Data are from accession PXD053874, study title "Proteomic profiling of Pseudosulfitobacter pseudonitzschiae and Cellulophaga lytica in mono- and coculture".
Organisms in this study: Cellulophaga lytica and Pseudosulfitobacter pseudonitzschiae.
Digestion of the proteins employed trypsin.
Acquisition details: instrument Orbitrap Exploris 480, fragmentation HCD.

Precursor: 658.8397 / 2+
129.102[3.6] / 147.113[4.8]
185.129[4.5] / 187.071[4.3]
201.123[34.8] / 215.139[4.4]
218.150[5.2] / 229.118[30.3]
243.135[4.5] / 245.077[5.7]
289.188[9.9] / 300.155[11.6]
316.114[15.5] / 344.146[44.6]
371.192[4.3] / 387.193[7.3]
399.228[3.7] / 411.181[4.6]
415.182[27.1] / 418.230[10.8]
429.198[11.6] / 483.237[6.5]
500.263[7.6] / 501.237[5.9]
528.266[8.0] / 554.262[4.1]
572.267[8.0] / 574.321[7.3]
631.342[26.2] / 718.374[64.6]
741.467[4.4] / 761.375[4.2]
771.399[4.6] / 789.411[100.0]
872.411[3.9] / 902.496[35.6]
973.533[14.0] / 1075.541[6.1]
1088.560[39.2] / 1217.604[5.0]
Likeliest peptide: VEDALASGGVEAAK
Conf.: 99%
Modified residues: none; Monoisotopic mass: 1315.6620 Da; Error: +2.2 ppm; Bonds covered: 12 of 13; From protein: MotA/TolQ/ExbB proton channel (Celly_1826, F0RC15); Residues: 90-103; Taxon: Cellulophaga lytica; Order not shown by the fragments: G9-V10
Assignments: 129.102 [y1-H2O], 147.113 [y1], 185.129 [int. AL], 187.071 [int. DA], 201.123 [a2], 218.150 [y2], 229.118 [b2], 245.077 [int. ED], 289.188 [y3], 300.155 [int. DAL], 316.114 [int. EDA], 344.146 [b3], 371.192 [int. DALA], 415.182 [b4], 418.230 [y4], 429.198 [int. EDAL], 528.266 [b5], 574.321 [y6], 631.342 [y7], 718.374 [y8], 771.399 [y9-H2O], 789.411 [y9], 902.496 [y10], 973.533 [y11], 1088.560 [y12], 1217.604 [y13]